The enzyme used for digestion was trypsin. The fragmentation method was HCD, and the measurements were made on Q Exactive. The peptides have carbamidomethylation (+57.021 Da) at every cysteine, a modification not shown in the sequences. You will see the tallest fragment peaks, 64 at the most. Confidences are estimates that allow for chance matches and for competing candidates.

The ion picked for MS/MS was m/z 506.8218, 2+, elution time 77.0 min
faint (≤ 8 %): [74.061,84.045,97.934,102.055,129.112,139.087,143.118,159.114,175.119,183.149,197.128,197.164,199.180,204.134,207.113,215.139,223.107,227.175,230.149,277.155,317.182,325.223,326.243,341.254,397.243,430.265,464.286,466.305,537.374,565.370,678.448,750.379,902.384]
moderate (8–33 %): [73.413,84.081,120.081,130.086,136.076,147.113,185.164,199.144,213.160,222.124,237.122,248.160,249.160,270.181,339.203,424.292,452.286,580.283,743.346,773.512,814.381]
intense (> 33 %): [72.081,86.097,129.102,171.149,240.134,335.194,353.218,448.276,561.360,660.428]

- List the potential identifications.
  (pyro)-QKLVLLSTK - 99%

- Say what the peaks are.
  y1-H2O: 129.102
y5: 561.360
immonium L/I: 86.097
b2: 240.134
b3: 353.218
y3: 335.194
immonium V: 72.081
y4: 448.276
y6: 660.428
y7: 773.512
b4: 452.286
y1: 147.113
immonium K-NH3: 84.081
y2: 248.160
b2-H2O: 222.124
a4: 424.292
int LV-CO: 185.164
y1-NH3: 130.086
int LV: 213.160
int LVL: 326.243
b5: 565.370
a5: 537.374
a3: 325.223
y2-H2O: 230.149
immonium T: 74.061
a1: 84.045
int LL: 227.175
y3-H2O: 317.182
b6: 678.448
b2-NH3: 223.107
int LL-CO: 199.180
y4-H2O: 430.265
int KLV: 341.254